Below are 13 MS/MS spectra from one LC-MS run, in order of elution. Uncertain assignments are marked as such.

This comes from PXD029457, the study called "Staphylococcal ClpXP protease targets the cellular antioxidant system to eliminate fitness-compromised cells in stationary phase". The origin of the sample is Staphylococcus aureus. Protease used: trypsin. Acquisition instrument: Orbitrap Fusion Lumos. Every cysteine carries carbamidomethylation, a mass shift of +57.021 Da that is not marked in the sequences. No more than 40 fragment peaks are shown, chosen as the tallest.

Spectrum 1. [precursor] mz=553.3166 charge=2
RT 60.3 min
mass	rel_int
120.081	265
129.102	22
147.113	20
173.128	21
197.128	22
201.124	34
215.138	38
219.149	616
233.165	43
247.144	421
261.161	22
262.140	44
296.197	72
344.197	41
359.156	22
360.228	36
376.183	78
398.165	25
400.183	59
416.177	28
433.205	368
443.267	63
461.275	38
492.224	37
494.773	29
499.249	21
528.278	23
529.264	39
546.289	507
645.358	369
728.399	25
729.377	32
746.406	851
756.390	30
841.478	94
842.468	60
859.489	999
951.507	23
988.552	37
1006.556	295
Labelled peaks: 147.113 y1 | 262.140 y2 | 376.183 y3 | 433.205 y4 | 546.289 y5 | 645.358 y6 | 746.406 y7 | 859.489 y8 | 1006.556 y9 | 247.144 b2 | 360.228 b3 | 461.275 b4 | 129.102 y1-H2O | 359.156 y3-NH3 | 416.177 y4-NH3 | 528.278 y5-H2O | 529.264 y5-NH3 | 728.399 y7-H2O | 729.377 y7-NH3 | 841.478 y8-H2O | 842.468 y8-NH3 | 988.552 y9-H2O | 494.773 y9-H2O^2+ | 443.267 b4-H2O | 219.149 a2 | 173.128 int. TV-CO | 197.128 int. LT-H2O | 201.124 int. TV | 215.138 int. LT | 233.165 int. FL-CO | 261.161 int. FL | 400.183 int. LGND | 120.081 imm. F
Interpretation: VFLTVLGNDK
Certainty: 0.99
Formula: C51H84N12O15
Explained intensity: 96%
Cleavages seen: 9 of 9
Species: Staphylococcus aureus

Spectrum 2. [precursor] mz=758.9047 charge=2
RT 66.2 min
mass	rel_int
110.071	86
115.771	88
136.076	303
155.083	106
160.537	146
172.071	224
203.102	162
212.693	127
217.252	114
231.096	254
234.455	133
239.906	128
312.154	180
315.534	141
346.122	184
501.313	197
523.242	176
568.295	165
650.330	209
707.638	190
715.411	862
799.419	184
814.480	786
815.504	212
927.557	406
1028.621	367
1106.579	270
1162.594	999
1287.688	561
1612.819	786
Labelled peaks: 501.313 y4 | 715.411 y6 | 814.480 y7 | 927.557 y8 | 1028.621 y9 | 231.096 b2 | 203.102 a2
Interpretation: TENGSTLVVDVNLR
Certainty: 0.90
Formula: C63H109N19O24
Explained intensity: 35%
Cleavages seen: 6 of 13
Species: Staphylococcus aureus

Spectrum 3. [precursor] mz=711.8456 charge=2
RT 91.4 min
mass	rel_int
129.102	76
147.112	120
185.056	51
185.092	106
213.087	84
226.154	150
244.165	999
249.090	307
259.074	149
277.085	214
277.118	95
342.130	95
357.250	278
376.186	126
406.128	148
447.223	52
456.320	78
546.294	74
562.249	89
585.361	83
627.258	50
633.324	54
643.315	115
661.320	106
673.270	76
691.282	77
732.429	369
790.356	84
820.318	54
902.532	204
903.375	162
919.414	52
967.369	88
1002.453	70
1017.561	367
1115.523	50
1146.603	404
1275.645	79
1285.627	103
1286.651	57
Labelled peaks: 147.112 y1 | 244.165 y2 | 357.250 y3 | 456.320 y4 | 585.361 y5 | 732.429 y6 | 902.532 y8 | 1017.561 y9 | 1146.603 y10 | 1275.645 y11 | 277.085 b2 | 406.128 b3 | 967.369 b8 | 129.102 y1-H2O | 226.154 y2-H2O | 213.087 b2-CH4SO | 259.074 b2-H2O | 342.130 b3-CH4SO | 627.258 b6-CH4SO | 820.318 b7-H2O | 903.375 b8-CH4SO | 1115.523 b10-CH4SO | 249.090 a2 | 277.118 int. FE | 376.186 int. FEV | 447.223 int. GLFE
Interpretation: M(+15.99)EEDGLFEVLPK
Certainty: 0.99
Formula: C63H99N13O22S
Explained intensity: 81%
Cleavages seen: 10 of 11
Species: Staphylococcus aureus

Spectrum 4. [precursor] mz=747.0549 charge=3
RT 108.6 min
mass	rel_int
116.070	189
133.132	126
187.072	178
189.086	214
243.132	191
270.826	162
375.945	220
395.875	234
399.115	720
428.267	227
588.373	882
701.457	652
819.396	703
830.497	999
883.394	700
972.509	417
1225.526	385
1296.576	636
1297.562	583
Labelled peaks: 588.373 y5 | 701.457 y6 | 830.497 y7 | 189.086 b2 | 1225.526 b11 | 1296.576 b12 | 187.072 int. GE | 243.132 int. EL
Interpretation: STDELHLENGEALEISQLLK
Certainty: 0.90
Formula: C96H159N25O36
Explained intensity: 49%
Cleavages seen: 6 of 19
Species: Staphylococcus aureus

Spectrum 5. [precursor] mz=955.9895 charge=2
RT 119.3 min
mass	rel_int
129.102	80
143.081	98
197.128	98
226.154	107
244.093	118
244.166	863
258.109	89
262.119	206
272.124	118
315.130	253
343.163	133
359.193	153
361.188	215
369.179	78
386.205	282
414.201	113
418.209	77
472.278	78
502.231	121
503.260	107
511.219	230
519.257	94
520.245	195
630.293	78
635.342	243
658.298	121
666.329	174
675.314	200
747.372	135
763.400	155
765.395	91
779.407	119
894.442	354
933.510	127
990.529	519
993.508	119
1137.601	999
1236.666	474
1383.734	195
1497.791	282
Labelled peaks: 244.166 y2 | 359.193 y3 | 472.278 y4 | 635.342 y5 | 763.400 y6 | 933.510 y8 | 990.529 y9 | 1137.601 y10 | 1236.666 y11 | 1383.734 y12 | 1497.791 y13 | 143.081 b2 | 258.109 b3 | 315.130 b4 | 414.201 b5 | 675.314 b7 | 129.102 y1-H2O | 226.154 y2-H2O | 511.219 b6-NH3 | 386.205 a5 | 244.093 int. ADG | 262.119 int. NF | 272.124 int. DGV | 343.163 int. ADGV | 361.188 int. VNF | 418.209 int. GVNF | 520.245 int. QYID
Interpretation: AADGVNFVFGGIQYIDPK
Certainty: 0.99
Formula: C89H131N21O26
Explained intensity: 80%
Cleavages seen: 14 of 17

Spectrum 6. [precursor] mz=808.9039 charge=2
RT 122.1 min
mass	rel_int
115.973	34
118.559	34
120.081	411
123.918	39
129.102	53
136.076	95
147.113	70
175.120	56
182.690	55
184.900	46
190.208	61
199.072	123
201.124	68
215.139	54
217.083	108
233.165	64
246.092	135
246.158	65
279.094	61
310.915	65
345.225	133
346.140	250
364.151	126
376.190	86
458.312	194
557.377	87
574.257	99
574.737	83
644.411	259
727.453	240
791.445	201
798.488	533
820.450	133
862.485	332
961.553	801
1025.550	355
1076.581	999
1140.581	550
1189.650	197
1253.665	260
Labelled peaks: 175.120 y1 | 246.158 y2 | 345.225 y3 | 458.312 y4 | 557.377 y5 | 644.411 y6 | 791.445 y7 | 862.485 y8 | 1025.550 y9 | 1140.581 y10 | 1253.665 y11 | 217.083 b2 | 364.151 b3 | 727.453 y7-CH4SO | 798.488 y8-CH4SO | 961.553 y9-CH4SO | 1076.581 y10-CH4SO | 199.072 b2-H2O | 346.140 b3-H2O | 574.257 b5-H2O | 376.190 int. FLD | 120.081 imm. F | 136.076 imm. Y
Interpretation: ESFLDYAM(+15.99)SVIVAR
Certainty: 0.99
Formula: C72H113N17O23S
Explained intensity: 84%
Cleavages seen: 12 of 13

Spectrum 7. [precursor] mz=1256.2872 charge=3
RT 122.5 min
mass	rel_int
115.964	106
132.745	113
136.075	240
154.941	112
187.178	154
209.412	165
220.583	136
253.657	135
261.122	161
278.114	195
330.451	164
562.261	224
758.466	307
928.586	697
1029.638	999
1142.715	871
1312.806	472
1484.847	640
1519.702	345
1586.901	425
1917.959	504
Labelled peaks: 758.466 y7 | 928.586 y9 | 1029.638 y10 | 1142.715 y11 | 1312.806 y13 | 1484.847 y15 | 562.261 b5 | 278.114 int. NY | 136.075 imm. Y
Interpretation: GNYNLGGEQSGHIVMMDYNTTGDGLLTGIQLASVIK
Certainty: 0.60

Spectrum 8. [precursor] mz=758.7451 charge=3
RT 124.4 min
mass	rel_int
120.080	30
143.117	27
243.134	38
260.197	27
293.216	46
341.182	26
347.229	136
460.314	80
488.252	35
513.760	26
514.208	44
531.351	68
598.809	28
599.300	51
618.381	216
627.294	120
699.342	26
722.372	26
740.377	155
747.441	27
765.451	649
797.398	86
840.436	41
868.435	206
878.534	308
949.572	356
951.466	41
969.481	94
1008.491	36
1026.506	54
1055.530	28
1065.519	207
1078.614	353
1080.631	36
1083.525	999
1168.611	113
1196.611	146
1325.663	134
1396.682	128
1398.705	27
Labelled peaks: 260.197 y2 | 347.229 y3 | 460.314 y4 | 531.351 y5 | 618.381 y6 | 765.451 y7 | 878.534 y8 | 949.572 y9 | 1078.614 y10 | 514.208 b5 | 627.294 b6 | 740.377 b7 | 797.398 b8 | 868.435 b9 | 969.481 b10 | 1026.506 b11 | 513.760 b11^2+ | 1083.525 b12 | 1196.611 b13 | 598.809 b13^2+ | 1325.663 b14 | 1396.682 b15 | 747.441 y7-H2O | 722.372 b7-H2O | 951.466 b10-H2O | 1008.491 b11-H2O | 1065.519 b12-H2O | 599.300 a6 | 840.436 a9 | 1055.530 a12 | 1168.611 a13 | 243.134 int. IE | 120.080 imm. F
Interpretation: SMTGHLLGATGGIEAIFSALSIK
Certainty: 0.99
Formula: C101H168N26O31S
Explained intensity: 96%
Cleavages seen: 17 of 22

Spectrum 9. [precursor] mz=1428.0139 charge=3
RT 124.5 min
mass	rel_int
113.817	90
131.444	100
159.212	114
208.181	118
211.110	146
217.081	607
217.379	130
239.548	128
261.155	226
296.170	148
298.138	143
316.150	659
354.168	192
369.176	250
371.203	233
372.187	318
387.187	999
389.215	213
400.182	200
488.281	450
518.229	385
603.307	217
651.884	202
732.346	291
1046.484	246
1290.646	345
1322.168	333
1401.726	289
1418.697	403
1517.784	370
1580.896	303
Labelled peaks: 261.155 y2 | 389.215 y3 | 488.281 y4 | 603.307 y5 | 732.346 y6 | 1290.646 y12 | 1418.697 y13 | 1517.784 y14 | 217.081 b2 | 316.150 b3 | 387.187 b4 | 518.229 b5 | 371.203 y3-H2O | 372.187 y3-NH3 | 298.138 b3-H2O | 369.176 b4-H2O
Interpretation: SEVAMVGDLYDTDIMSGINVGMDTIHVQTGVSTLEDVQNK
Certainty: 0.90
Formula: C180H293N47O67S3
Explained intensity: 69%
Cleavages seen: 12 of 39
Species: Staphylococcus aureus

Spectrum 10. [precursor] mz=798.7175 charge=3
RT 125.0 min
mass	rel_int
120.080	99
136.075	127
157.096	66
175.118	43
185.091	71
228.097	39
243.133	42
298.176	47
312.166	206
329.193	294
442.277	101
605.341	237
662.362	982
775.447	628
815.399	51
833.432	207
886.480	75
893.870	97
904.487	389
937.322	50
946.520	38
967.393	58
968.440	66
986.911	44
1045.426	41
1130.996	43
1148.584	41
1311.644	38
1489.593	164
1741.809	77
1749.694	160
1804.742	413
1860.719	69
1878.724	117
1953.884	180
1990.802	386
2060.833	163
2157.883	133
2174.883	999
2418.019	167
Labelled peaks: 833.432 y8 | 946.520 y9 | 1148.584 y11 | 1311.644 y12 | 228.097 b3-H2O | 120.080 imm. F | 136.075 imm. Y
Interpretation: SSALFDFSEVYDSIDSTQLAAK
Certainty: 0.60

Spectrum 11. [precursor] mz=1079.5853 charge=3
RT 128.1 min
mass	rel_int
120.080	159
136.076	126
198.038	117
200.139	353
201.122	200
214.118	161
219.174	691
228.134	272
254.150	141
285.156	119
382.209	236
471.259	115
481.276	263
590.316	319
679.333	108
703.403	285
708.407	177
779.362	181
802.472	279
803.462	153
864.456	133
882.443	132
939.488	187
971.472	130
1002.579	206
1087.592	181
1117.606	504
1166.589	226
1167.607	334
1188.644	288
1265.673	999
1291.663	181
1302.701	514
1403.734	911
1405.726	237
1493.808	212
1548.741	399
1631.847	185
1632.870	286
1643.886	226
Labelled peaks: 590.316 y6 | 703.403 y7 | 802.472 y8 | 1002.579 y10 | 1117.606 y11 | 1188.644 y12 | 1302.701 y13 | 1403.734 y14 | 1631.847 y16 | 228.134 b2 | 382.209 b4 | 481.276 b5 | 708.407 b7 | 201.122 y2-NH3 | 471.259 y5-H2O | 864.456 y17-NH3^2+ | 200.139 a2 | 214.118 int. NV | 254.150 int. PGV | 285.156 int. GVQ
Interpretation: NIPGVQVTTAQGLNVLDITNADSLVITEAAAK
Certainty: 0.90
Formula: C140H238N38O49
Explained intensity: 52%
Cleavages seen: 13 of 31
Species: Staphylococcus aureus

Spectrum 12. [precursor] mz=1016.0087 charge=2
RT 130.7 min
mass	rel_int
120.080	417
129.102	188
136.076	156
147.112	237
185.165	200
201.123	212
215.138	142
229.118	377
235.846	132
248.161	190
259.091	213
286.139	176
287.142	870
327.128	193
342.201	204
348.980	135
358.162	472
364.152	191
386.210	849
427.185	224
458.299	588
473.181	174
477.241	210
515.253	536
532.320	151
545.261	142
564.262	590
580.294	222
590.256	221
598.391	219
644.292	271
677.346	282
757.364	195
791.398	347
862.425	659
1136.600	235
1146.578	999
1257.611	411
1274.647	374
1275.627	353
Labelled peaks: 147.112 y1 | 564.262 y5 | 677.346 y6 | 862.425 y8 | 1146.578 y11 | 287.142 b2 | 386.210 b3 | 515.253 b4 | 644.292 b5 | 129.102 y1-H2O | 1257.611 y12-NH3 | 201.123 int. LS | 229.118 int. VE | 259.091 int. EE | 342.201 int. IVE | 358.162 int. VEE
Interpretation: (+42.01)-MIVEEIQGNIANLSNSEK
Certainty: 0.99
Formula: C85H143N23O32S
Explained intensity: 57%
Cleavages seen: 9 of 17
Species: Staphylococcus aureus

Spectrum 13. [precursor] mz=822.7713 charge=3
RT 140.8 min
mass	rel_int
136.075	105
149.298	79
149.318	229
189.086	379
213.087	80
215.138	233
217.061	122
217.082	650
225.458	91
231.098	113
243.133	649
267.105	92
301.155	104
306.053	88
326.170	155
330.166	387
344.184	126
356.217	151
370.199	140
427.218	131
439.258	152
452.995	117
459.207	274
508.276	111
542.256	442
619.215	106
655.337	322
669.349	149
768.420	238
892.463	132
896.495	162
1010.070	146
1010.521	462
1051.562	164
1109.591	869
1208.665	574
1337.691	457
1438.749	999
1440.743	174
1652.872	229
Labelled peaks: 542.256 y4 | 655.337 y5 | 768.420 y6 | 896.495 y7 | 1010.521 y8 | 1109.591 y9 | 1208.665 y10 | 1337.691 y11 | 669.349 y11^2+ | 1438.749 y12 | 1652.872 y14 | 217.082 b2 | 330.166 b3 | 459.207 b4 | 189.086 a2 | 213.087 int. ET-H2O | 215.138 int. TL | 231.098 int. ET | 243.133 int. EL | 356.217 int. LEI
Interpretation: SELEIIETLTEVVNQIIHEEK
Certainty: 0.99
Formula: C108H180N26O39
Explained intensity: 75%
Cleavages seen: 13 of 20